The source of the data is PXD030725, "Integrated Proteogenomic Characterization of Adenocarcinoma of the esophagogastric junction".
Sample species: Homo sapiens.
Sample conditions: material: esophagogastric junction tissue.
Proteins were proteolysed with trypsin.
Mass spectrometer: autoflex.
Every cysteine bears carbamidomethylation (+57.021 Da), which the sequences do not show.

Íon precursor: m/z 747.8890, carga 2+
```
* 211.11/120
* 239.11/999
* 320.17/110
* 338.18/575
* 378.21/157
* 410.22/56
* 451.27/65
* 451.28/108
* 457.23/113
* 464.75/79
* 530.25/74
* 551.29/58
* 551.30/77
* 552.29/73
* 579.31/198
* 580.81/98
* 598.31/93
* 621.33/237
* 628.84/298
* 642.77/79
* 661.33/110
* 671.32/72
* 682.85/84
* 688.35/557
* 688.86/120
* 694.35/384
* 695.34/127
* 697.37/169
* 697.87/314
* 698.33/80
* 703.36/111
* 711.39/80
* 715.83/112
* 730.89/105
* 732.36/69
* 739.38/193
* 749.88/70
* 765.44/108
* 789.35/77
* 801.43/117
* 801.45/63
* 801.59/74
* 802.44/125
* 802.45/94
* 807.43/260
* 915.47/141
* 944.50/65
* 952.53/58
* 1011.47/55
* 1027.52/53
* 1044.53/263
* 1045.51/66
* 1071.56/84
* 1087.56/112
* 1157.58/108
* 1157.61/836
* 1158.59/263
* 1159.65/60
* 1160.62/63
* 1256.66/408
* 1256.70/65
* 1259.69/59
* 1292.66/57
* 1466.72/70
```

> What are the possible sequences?
THVIENLHAAAYR, probability 99%

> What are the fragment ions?
239.11  b2
320.17  b3-H2O
338.18  b3
451.27  b4
551.29  y5
579.31  b11 2+
628.84  y11 2+
671.32  y6-NH3
688.35  y6
688.86  y12-NH3 2+
694.35  b6
697.37  y12 2+
739.38  p-NH3 2+
801.43  y7
807.43  b7
915.47  y8
944.50  b8
1044.53  y9
1157.61  b11
1256.66  y11

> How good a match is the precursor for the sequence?
Taking 747.8942 as the calculated m/z, the error equals -7.0 ppm.

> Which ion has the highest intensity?
m/z 239.11 represents b2, namely the first 2 residues (TH), charge 1+.

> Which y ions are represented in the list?
y5, y6, y7, y8, y9, y11 and y12.